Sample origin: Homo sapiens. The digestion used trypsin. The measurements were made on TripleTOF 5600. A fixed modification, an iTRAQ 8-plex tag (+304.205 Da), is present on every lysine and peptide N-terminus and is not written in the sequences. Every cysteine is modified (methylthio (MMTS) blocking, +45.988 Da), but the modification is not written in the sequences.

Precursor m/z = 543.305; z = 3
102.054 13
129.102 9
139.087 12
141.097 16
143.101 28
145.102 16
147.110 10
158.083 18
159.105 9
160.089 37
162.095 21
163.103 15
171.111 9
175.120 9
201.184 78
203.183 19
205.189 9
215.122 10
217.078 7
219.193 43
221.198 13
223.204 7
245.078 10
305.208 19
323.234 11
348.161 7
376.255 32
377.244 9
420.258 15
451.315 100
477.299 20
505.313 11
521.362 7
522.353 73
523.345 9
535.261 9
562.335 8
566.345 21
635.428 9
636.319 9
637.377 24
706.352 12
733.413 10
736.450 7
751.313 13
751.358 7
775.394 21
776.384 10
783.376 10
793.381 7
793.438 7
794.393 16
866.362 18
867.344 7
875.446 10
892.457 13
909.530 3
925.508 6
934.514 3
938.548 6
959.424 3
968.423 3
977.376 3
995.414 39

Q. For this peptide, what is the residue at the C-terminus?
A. Lysine, symbol K.

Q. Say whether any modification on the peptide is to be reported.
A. None to report.

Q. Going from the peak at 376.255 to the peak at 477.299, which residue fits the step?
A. That is a gap of 101.044, so it matches threonine (T) (residue mass 101.048).

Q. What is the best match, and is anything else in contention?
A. ATNDSVVADK, probable, 90%

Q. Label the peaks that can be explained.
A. y1 = 451.32, y2 = 566.35, y3 = 637.38, y4 = 736.45, b1 = 376.26, b2 = 477.30, b6 = 892.46, b5-H2O = 775.39, b5-NH3 = 776.38, b6-NH3 = 875.45

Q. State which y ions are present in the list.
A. y1, y2, y3 and y4.